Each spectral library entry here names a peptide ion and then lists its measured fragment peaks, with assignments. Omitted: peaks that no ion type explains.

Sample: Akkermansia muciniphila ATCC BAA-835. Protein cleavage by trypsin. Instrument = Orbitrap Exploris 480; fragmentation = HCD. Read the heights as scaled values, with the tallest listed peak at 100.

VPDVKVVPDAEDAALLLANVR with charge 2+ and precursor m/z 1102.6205
[1794.015,3] y17+
[1665.927,13] y16+
[1566.850,28] y15+
[1467.781,100] y14+
[1370.730,4] y13+
[1255.698,11] y12+
[1184.656,4] y11+
[1094.112,7] p-NH3++
[1055.622,4] y10+
[947.545,12] y18++ 13C
[947.044,9] y18++
[940.596,9] y9+
[898.010,9] y17++ 13C
[897.510,7] y17++
[737.455,70] b7+
[709.461,8] a7+
[638.387,62] b6+
[620.376,15] b6-H2O+
[610.393,7] a6+
[572.353,3] y5+
[539.318,30] b5+
[521.310,5] b5-H2O+
[459.267,4] y4+
[440.250,9] internal-PDVK
[426.305,4] internal-VKVV
[411.223,19] b4+
[383.229,12] a4+
[327.239,5] internal-VKV
[312.155,22] b3+
[213.087,4] internal-PD
[175.119,4] y1+
ID confidence: secure, 99%

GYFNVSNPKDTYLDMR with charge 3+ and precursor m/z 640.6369
[1138.553,31] y9+
[913.410,26] y7+
[850.411,42] y14++
[798.379,11] y6+
[776.875,36] y13++
[719.852,17] y12++
[670.317,22] y11++
[569.782,24] y9++
[306.159,62] y2+
[221.092,18] b2+
[193.097,78] a2+
[136.075,48] imm. Y
[120.081,100] imm. F
[104.053,54] imm. M
ID confidence: secure, 99%

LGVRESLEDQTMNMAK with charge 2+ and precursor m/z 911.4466
[1675.777,26] b15+
[1604.740,31] b14+
[1576.754,15] a14+
[1473.696,48] b13+
[1359.660,55] b12+
[1331.669,18] a12+
[1228.615,42] b11+
[1127.568,42] b10+
[999.512,98] b9+
[938.409,23] y8+
[902.934,100] p-NH3++
[902.445,54] p-H2O++
[884.485,45] b8+
[823.380,50] y7+
[802.875,64] b14++
[755.442,20] b7+
[737.353,57] b13++
[728.837,15] b13-NH3++
[728.343,14] b13-H2O++
[695.323,19] y6+
[680.332,16] b12++
[671.324,17] b12-H2O++
[614.812,58] b11++
[605.807,58] b11-H2O++
[594.275,24] y5+
[564.289,23] b10++
[463.234,54] y4+
[446.205,15] y4-NH3+
[426.281,13] b4+
[349.190,42] y3+
[246.090,14] internal-MN
[218.150,55] y2+
[147.113,42] y1+
[130.086,16] y1-NH3+
[129.102,28] y1-H2O+
[104.053,20] imm. M
ID confidence: secure, 99%